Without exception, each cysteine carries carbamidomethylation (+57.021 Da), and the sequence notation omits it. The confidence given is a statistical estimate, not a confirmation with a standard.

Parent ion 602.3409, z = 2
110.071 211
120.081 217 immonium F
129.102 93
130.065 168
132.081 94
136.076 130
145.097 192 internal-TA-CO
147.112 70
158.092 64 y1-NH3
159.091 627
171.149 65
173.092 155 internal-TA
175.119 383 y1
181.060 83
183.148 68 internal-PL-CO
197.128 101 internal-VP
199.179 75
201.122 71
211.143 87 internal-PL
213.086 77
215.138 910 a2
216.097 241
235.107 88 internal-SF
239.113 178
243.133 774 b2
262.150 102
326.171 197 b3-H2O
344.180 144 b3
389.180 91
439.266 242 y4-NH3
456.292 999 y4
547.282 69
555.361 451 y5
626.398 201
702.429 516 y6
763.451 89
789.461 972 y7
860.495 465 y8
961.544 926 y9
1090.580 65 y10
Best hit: LETASFVPLAR (99%)
Molecular formula: C55H90N14O16; Calculated monoisotopic mass: 1202.6659 Da; Share of listed intensity explained: 75%; Cleavages seen: 8 of 10; Neutral mass: 1202.667 Da

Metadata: Peptides were produced with trypsin as the protease. Instrument and fragmentation method: Q Exactive, HCD.